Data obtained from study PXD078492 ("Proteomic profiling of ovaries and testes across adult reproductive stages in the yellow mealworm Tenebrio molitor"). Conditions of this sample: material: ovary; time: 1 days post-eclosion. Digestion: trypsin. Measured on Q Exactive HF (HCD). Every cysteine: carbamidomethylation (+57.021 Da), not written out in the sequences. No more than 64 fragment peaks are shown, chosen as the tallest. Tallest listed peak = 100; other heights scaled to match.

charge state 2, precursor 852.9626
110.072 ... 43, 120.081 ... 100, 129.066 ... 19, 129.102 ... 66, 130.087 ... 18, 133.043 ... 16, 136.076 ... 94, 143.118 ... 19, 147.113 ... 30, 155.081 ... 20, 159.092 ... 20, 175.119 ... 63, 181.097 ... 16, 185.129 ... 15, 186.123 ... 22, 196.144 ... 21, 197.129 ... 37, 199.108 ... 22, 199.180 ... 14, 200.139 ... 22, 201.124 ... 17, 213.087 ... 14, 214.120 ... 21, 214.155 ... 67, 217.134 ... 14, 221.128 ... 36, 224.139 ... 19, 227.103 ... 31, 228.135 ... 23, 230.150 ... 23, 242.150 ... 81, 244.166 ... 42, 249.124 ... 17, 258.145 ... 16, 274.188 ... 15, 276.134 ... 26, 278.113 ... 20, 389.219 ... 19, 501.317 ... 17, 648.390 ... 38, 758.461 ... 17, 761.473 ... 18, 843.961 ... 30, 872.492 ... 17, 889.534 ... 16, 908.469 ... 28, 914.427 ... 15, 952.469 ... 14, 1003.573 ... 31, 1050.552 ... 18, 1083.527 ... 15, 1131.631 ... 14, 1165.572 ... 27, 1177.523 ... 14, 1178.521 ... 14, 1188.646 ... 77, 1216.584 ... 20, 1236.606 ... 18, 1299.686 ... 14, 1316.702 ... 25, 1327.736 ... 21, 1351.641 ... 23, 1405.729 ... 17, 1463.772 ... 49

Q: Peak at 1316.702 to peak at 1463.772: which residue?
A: They sit 147.070 apart, and that matches phenylalanine (F) (residue mass 147.068).

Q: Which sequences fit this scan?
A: QIFQGQNQIFQVVR - firm

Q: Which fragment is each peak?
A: imm(F) (120.08), b2 (242.15), y10 (1188.65), a2 (214.16), y1 (175.12), y12 (1463.77), y5 (648.39), y8 (1003.57), precursor-H2O^2 (843.96), y11 (1316.70), b3 (389.22), b2-H2O (224.14), y6 (761.47), y4 (501.32), y7-NH3 (872.49), y7 (889.53), y2 (274.19), y11-NH3 (1299.69), y9 (1131.63)

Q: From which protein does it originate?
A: BTB/POZ domain-containing protein 9 (GEV33_011876, A0A8J6H9W6), residues 714 to 727.

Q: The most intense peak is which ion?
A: m/z 120.081, ion imm(F), the immonium ion of phenylalanine.